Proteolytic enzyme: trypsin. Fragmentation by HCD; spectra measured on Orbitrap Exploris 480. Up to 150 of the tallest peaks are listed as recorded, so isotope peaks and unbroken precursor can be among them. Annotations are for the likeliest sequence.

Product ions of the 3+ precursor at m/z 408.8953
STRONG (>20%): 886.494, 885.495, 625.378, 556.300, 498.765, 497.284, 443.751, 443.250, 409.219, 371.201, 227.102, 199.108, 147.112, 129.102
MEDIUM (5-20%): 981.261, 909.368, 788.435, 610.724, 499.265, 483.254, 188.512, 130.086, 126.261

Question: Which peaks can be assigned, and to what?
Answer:
| m/z | ion |
|---|---|
| 147.112 | y1 +K |
| 497.284 | y5 |
| 625.378 | y6 +K |
| 788.435 | y7 +Y |
| 885.495 | y8 +P |
| 443.250 | y8++ |
| 556.300 | y10++ +PE |
| 371.201 | y10+++ |
| 129.102 | y1-H2O |
| 130.086 | y1-NH3 |
| 498.765 | y9-H2O++ |
| 199.108 | internal PE-CO |
| 227.102 | internal PE |
| 443.751 | y8++ isotope |
| 499.265 | y9-H2O++ isotope |
| 886.494 | y8 isotope |

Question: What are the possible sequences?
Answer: LPEPYKGHGVK
Chance of being right: 99%